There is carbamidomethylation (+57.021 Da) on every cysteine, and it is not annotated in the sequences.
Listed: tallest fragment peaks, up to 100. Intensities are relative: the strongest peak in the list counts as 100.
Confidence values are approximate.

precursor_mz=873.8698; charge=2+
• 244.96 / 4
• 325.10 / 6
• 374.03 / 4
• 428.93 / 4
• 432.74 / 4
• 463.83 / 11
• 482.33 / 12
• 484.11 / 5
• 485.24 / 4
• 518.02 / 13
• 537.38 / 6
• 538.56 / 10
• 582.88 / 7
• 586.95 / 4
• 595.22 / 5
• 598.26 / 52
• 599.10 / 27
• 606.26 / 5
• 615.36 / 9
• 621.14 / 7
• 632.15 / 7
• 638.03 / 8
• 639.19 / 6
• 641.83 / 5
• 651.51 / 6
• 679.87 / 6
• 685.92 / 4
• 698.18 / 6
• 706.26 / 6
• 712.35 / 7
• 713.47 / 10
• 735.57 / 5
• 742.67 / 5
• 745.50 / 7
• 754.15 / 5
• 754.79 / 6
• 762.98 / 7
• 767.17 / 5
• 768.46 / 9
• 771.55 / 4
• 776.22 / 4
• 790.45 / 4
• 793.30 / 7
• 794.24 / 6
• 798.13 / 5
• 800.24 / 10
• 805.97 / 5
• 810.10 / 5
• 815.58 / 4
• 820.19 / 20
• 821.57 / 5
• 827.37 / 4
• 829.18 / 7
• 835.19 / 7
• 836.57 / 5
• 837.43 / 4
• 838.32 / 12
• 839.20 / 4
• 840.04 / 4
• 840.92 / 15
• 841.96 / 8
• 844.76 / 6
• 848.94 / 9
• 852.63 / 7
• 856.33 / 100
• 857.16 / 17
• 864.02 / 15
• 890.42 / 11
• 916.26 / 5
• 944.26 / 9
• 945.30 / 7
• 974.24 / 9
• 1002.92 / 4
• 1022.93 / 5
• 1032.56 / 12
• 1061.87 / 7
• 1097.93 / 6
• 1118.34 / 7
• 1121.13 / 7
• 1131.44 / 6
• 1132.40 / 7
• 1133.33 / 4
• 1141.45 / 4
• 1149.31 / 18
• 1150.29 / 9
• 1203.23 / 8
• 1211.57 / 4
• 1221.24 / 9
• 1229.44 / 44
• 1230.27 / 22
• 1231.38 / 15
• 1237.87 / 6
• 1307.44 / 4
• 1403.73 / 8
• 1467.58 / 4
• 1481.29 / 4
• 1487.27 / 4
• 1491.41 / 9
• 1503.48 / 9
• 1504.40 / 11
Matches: {"SGN[Deamidated]EEPTSGSSDPQEPK": 0.90}
Precursor error: +1.3 ppm
Observed mass: 1745.725 Da
Peak annotations: 463.83: y9-H2O++, 484.11: y4-NH3+, 518.02: b5+, 598.26: y5+, 599.10: y5+ isotope, 615.36: y12++, 698.18: b7-H2O+, 800.24: y7+, 944.26: y9+, 945.30: y9+ isotope, 1132.40: y11+, 1133.33: y11+ isotope, 1149.31: b12+, 1150.29: b12+ isotope, 1229.44: y12+, 1230.27: y12+ isotope, 1503.48: b15+

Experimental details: Digestion enzyme: trypsin. These are CID spectra. Expect fragment mass errors of up to 0.5 m/z.